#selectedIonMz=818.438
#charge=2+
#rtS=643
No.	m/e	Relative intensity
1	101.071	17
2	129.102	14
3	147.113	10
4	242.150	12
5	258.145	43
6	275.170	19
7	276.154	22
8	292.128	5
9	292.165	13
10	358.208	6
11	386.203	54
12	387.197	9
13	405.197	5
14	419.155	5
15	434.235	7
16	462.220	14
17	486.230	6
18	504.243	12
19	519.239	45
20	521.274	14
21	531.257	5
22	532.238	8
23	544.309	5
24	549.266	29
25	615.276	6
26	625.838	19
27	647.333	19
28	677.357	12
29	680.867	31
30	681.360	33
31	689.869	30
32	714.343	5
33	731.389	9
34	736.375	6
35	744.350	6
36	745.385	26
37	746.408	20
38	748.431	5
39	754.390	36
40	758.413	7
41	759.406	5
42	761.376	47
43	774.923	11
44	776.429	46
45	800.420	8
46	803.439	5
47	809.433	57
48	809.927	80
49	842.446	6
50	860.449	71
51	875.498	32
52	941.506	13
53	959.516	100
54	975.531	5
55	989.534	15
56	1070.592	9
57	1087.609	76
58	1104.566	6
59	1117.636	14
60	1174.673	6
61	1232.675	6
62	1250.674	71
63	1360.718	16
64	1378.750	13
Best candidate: SGLQYKVVNKGGEEK 99%
Modified residues: none; Chemical formula: C71H118N20O24; Theoretical neutral mass: 1634.8628 Da; Backbone bonds with an ion: 14 of 14; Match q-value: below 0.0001; From protein: Peptidyl-prolyl cis-trans isomerase (Amuc_1282, B2URM2); Position in protein: 143-157; Protein's organism: Akkermansia muciniphila; Observed mass: 1634.861 Da
Peak annotations: 101.071 [immonium Q] | 129.102 [y1-H2O] | 147.113 [y1] | 242.150 [internal LQ] | 258.145 [b3] | 276.154 [y2] | 292.128 [internal QY] | 292.165 [internal YK] | 358.208 [a4] | 386.203 [b4] | 405.197 [y3] | 462.220 [y4] | 519.239 [y5] | 521.274 [a5] | 531.257 [b5-H2O] | 532.238 [b5-NH3] | 544.309 [y10++] | 549.266 [b5] | 625.838 [y11++] | 647.333 [y6] | 677.357 [b6] | 680.867 [b13++] | 681.360 [y12-NH3++] | 689.869 [y12++] | 736.375 [b14-H2O++] | 744.350 [y7-NH3] | 745.385 [b14++] | 746.408 [y13++] | 748.431 [a7] | 758.413 [b7-H2O] | 759.406 [b7-NH3] | 761.376 [y7] | 774.923 [y14++] | 776.429 [b7] | 809.433 [prec-H2O++] | 809.927 [prec-NH3++] | 842.446 [y8-H2O] | 860.449 [y8] | 875.498 [b8] | 941.506 [y9-H2O] | 959.516 [y9] | 989.534 [b9] | 1070.592 [y10-NH3] | 1087.609 [y10] | 1117.636 [b10] | 1232.675 [y11-H2O] | 1250.674 [y11] | 1360.718 [b13]

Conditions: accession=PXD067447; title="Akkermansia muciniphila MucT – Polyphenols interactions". The biological source of the sample is Akkermansia muciniphila ATCC BAA-835. Recorded for this sample: strain: MucT (ATCC BAA-835); material: cells; medium: basal medium; treatment: vehicle control; time: 21 h. Protease: trypsin. Instrument = Orbitrap Exploris 480; fragmentation = HCD.